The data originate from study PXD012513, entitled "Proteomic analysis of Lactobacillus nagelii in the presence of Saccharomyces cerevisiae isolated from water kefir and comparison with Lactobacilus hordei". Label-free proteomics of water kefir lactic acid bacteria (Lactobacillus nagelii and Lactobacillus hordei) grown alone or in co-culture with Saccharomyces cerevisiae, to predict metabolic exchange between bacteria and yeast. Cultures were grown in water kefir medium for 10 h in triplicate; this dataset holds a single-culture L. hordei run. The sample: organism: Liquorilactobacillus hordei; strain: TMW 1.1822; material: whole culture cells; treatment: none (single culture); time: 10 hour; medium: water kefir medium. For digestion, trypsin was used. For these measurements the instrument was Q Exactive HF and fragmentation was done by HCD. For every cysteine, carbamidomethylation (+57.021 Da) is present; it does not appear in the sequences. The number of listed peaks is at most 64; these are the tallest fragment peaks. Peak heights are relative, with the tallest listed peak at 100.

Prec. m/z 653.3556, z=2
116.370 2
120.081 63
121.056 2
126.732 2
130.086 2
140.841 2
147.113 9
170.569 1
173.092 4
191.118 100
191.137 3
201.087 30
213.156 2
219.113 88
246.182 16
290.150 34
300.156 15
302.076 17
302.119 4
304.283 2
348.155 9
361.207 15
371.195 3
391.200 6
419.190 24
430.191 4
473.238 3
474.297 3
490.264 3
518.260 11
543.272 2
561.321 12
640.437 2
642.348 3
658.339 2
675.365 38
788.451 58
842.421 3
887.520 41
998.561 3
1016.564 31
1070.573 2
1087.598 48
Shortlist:
* AFAEVLNSLDVK	0.99
Elemental formula: C59H96N14O19 | Calculated monoisotopic mass: 1304.6976 Da | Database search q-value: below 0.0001 | From protein: Large ribosomal subunit protein uL4 (rplD, A0A3Q8CC56) | Organism: Liquorilactobacillus hordei | Neutral mass: 1304.697 Da | Order not fixed by the main ion series: A1-F2
Fragment assignments:
- 120.081: imm F
- 130.086: y1-NH3
- 147.113: y1
- 173.092: int. AE-CO
- 191.118: a2
- 201.087: int. AE
- 219.113: b2
- 246.182: y2
- 290.150: b3
- 300.156: int. AEV
- 348.155: int. FAE
- 361.207: y3
- 391.200: a4
- 419.190: b4
- 430.191: int. NSLD
- 474.297: y4
- 490.264: a5
- 518.260: b5
- 561.321: y5
- 658.339: y6-NH3
- 675.365: y6
- 788.451: y7
- 887.520: y8
- 998.561: y9-H2O
- 1016.564: y9
- 1070.573: y10-NH3
- 1087.598: y10